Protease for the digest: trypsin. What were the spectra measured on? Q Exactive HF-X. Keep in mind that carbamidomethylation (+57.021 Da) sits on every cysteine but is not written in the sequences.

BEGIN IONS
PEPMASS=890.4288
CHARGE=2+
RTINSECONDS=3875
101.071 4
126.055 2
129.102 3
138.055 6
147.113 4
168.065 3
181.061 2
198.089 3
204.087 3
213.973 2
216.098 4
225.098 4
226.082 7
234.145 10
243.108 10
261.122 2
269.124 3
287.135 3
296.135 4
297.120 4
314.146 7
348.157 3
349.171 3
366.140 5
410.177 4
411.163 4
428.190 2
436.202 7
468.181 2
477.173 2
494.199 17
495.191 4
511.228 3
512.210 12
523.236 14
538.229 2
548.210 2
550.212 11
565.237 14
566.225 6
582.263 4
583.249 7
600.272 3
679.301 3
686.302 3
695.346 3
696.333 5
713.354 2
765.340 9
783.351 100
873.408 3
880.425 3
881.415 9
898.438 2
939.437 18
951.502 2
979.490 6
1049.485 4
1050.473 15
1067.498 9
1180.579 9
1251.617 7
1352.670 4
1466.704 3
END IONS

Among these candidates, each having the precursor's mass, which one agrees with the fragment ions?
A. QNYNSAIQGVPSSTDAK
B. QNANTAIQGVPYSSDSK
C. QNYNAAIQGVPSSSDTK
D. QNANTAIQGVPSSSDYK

Option B. b and y ions matched: 2 for A, 19 for B, 2 for C and 15 for D.

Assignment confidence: 99%
Annotation:
y7: 783.351
y9: 939.437
y10-NH3: 1050.473
y5: 523.236
b5-NH3: 512.210
int. PYSSD: 550.212
y2: 234.145
b2: 243.108
y11: 1180.579
y7-H2O: 765.340
y10: 1067.498
prec-H2O^2: 881.415
y4: 436.202
b2-NH3: 226.082
b6-NH3: 583.249
y12: 1251.617
b3: 314.146
b10-H2O: 979.490
b7-NH3: 696.333
b6-H2O: 582.263
b3-NH3: 297.120
b3-H2O: 296.135
b4-NH3: 411.163
b2-H2O: 225.098
y1: 147.113
y13: 1352.670
int. NT: 216.098
y10-H2O: 1049.485
b4-H2O: 410.177
a1: 101.071
y6: 686.302
int. ANT: 287.135
y1-H2O: 129.102
b7-H2O: 695.346
int. NT-H2O: 198.089
y3: 349.171
b6: 600.272
y14: 1466.704
b5-H2O: 511.228
int. PYS: 348.157
b9-H2O: 880.425
int. ANT-H2O: 269.124
b4: 428.190
b9: 898.438
b7: 713.354
int. PY: 261.122